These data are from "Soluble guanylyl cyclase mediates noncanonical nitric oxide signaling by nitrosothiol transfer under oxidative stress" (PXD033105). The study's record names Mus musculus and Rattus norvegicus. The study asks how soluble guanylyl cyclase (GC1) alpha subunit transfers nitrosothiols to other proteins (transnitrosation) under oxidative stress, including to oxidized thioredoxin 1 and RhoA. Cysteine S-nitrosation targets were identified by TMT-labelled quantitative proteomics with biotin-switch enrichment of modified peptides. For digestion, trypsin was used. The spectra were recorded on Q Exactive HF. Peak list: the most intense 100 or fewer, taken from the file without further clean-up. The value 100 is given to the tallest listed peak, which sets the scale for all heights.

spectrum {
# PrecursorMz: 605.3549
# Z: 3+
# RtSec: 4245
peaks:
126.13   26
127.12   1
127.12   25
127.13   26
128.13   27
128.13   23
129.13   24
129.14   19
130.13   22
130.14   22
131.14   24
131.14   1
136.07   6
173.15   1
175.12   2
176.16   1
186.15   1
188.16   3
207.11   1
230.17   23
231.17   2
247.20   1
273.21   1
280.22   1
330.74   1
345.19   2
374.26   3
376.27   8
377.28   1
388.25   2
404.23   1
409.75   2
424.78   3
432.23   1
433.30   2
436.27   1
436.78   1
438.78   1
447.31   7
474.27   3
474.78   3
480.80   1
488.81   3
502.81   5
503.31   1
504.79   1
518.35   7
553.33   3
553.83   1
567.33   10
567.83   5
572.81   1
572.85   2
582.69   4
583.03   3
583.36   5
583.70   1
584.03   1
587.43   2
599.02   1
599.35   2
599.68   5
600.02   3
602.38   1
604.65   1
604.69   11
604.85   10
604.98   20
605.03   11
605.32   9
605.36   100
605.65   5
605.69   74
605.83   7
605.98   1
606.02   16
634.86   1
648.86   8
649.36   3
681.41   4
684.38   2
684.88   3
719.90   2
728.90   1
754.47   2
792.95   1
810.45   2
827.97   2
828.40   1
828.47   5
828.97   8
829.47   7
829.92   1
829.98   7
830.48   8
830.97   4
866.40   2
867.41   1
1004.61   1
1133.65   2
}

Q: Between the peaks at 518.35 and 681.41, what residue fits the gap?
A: The gap amounts to 163.06; the matching residue is tyrosine (Y) at residue mass 163.06.

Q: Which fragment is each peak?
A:
376.27  y1
447.31  y2
518.35  y3
681.41  y4
810.45  y5
587.43  b1
388.25  b3^2+
438.78  b4^2+
1004.61  b5
502.81  b5^2+
1133.65  b6
567.33  b6^2+
648.86  b7^2+
684.38  b8^2+
719.90  b9^2+
599.35  parent-H2O^3+
599.68  parent-NH3^3+
605.36  parent^3+
136.07  immonium Y
230.17  cleaved tag
126.13  tag reporter
127.12  tag reporter
127.12  tag reporter
127.13  tag reporter
128.13  tag reporter
128.13  tag reporter
129.13  tag reporter
129.14  tag reporter
130.13  tag reporter
130.14  tag reporter
131.14  tag reporter
131.14  tag reporter
231.17  cleaved tag M+1
377.28  y1 M+1
503.31  b5^2+ M+1
567.83  b6^2+ M+1
600.02  parent-NH3^3+ M+1
605.69  parent^3+ M+1
606.02  parent^3+ M+2
649.36  b7^2+ M+1
684.88  b8^2+ M+1

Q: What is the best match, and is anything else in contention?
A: (tmt)-K(tmt)TSTQEYAAK(tmt)
Posterior probability: 99%

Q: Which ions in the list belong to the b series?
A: b1, b3, b4, b5, b6, b7, b8 and b9.